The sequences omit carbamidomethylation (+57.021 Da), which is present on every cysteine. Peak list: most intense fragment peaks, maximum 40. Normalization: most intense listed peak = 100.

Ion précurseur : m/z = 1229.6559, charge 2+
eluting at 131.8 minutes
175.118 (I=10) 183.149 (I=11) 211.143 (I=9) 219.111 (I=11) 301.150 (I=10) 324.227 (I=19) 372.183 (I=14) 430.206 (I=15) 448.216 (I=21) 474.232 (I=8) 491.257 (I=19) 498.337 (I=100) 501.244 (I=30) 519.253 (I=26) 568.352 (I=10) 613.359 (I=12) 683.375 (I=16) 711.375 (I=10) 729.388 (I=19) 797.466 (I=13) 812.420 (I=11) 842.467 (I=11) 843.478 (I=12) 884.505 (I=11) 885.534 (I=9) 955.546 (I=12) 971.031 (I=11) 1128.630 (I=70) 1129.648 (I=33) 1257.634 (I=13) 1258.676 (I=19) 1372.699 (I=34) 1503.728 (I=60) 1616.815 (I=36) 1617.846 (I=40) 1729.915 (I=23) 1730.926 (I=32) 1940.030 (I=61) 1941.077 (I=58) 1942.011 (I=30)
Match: AFATGAPILLMDEPFSALDPLIR
Posterior probability: 0.99
Mods: none
Elemental formula: C114H180N26O32S
Theoretical neutral mass: 2457.2978 Da
Share of listed intensity explained: 73%
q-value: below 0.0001
Precursor neutral mass: 2457.297 Da
Stretches of unproven order: A1-F2, A3-G5, P7-I8, D12-E13, P14-F15, A17-L18, P20-I22
Annotation: 175.12 [y1] | 498.34 [y4] | 613.36 [y5] | 797.47 [y7] | 884.51 [y8] | 1128.63 [y10] | 1372.70 [y12] | 1503.73 [y13] | 1616.82 [y14] | 1729.92 [y15] | 1940.03 [y17] | 219.11 [b2] | 448.22 [b5] | 519.25 [b6] | 729.39 [b8] | 842.47 [b9] | 955.55 [b10] | 430.21 [b5-H2O] | 501.24 [b6-H2O] | 711.38 [b8-H2O] | 491.26 [a6] | 183.15 [internal-PI-CO] | 211.14 [internal-PI] | 301.15 [internal-ATGA] | 324.23 [internal-PIL] | 568.35 [internal-PILLM] | 683.38 [internal-PILLMD] | 1730.93 [y15 isotope]

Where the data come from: The proteins were cleaved with trypsin. Spectra were acquired by HCD fragmentation; the instrument was Orbitrap Exploris 480.